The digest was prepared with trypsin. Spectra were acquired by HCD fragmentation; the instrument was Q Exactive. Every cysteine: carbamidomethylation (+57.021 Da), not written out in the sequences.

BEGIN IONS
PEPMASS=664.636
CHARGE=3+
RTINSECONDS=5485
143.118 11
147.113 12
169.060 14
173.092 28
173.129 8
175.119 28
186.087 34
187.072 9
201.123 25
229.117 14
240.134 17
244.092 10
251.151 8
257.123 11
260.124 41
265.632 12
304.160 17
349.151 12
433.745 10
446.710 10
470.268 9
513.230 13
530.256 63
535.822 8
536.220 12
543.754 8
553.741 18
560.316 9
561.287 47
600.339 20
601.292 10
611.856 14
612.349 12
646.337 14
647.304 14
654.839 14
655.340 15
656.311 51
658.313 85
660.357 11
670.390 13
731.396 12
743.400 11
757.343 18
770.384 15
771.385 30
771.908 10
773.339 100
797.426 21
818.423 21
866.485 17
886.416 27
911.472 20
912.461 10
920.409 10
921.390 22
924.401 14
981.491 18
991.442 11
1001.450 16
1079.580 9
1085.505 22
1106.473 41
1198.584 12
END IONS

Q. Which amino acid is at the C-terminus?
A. That is arginine (R).

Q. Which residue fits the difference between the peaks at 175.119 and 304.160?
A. Observed difference: 129.041. Matching residue: glutamate (E). Residue mass: 129.043.

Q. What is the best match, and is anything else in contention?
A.
1. GQAEKQDYADIDGAPEER: 99%

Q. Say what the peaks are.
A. y7 at 773.34 | y6 at 658.31 | y4 at 530.26 | b10 at 1106.47 | b2 at 186.09 | y1 at 175.12 | y8 at 886.42 | internal-DI-CO at 201.12 | b7 at 757.34 | b10++ at 553.74 | y2 at 304.16 | y9 at 1001.45 | internal-DI at 229.12 | b2-NH3 at 169.06 | y4-NH3 at 513.23 | y4++ at 265.63 | b3 at 257.12 | b9 at 991.44 | b8 at 920.41 | y5 at 601.29 | internal-QD at 244.09 | internal-AD at 187.07

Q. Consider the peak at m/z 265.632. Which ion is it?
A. m/z 265.632, ion y4++, the last 4 residues (PEER), charge 2+.